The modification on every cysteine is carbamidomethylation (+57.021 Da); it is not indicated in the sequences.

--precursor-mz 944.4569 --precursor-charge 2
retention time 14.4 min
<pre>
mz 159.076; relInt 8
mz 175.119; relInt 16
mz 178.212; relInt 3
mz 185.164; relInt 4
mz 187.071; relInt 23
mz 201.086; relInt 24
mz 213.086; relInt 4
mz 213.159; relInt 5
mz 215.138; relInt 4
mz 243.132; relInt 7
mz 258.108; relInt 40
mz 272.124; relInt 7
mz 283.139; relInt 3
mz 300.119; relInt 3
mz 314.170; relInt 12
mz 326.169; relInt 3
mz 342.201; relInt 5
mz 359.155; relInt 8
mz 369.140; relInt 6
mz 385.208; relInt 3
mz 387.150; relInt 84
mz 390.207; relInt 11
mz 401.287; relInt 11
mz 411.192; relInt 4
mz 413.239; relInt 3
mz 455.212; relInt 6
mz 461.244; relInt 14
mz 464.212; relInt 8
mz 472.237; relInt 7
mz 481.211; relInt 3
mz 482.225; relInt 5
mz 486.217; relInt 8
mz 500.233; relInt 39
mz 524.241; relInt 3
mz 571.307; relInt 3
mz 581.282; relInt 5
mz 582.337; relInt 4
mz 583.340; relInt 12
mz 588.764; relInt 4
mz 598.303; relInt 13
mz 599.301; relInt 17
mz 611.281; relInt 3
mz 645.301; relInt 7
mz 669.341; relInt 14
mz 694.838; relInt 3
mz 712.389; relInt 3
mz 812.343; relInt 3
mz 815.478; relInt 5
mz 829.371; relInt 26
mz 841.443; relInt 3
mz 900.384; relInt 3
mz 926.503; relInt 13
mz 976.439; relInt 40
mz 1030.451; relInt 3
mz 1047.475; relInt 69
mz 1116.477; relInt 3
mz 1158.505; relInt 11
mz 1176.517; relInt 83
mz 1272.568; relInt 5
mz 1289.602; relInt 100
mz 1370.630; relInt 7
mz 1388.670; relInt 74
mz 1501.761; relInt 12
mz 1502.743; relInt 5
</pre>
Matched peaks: 175.119 (y1 +R) | 390.207 (y3 +SQ) | 461.244 (y4 +A) | 598.303 (y5 +H) | 669.341 (y6 +A) | 829.371 (y7 +C) | 976.439 (y8 +F) | 1047.475 (y9 +A) | 524.241 (y9^2+) | 1176.517 (y10 +E) | 588.764 (y10^2+) | 1289.602 (y11 +L) | 645.301 (y11^2+) | 1388.670 (y12 +V) | 694.838 (y12^2+) | 1501.761 (y13 +I) | 187.071 (b2 +DA) | 258.108 (b3 +A) | 387.150 (b4 +E) | 500.233 (b5 +I) | 599.301 (b6 +V) | 712.389 (b7 +L) | 812.343 (y7-NH3) | 1030.451 (y9-NH3) | 1158.505 (y10-H2O) | 369.140 (b4-H2O) | 482.225 (b5-H2O) | 159.076 (a2) | 359.155 (a4) | 472.237 (a5) | 571.307 (a6) | 185.164 (IV-CO internal) | 201.086 (AE internal) | 213.159 (IV internal) | 215.138 (EI-CO internal) | 243.132 (EI internal) | 272.124 (AAE internal) | 314.170 (AEI internal) | 342.201 (EIV internal) | 385.208 (AAEI internal) | 413.239 (AEIV internal)
Proposed peptide: DAAEIVLEAFCAHASQR [almost certain]
PTMs: only the fixed ones
Formula: C80H126N24O27S
Matched intensity: 87%
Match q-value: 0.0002
Precursor neutral mass: 1886.899 Da
Order not shown by the fragments: D1-A2, S15-Q16

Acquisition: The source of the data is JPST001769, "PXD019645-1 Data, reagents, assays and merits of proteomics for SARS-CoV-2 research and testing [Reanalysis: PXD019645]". enzyme=trypsin. Data acquired on Orbitrap Fusion Lumos.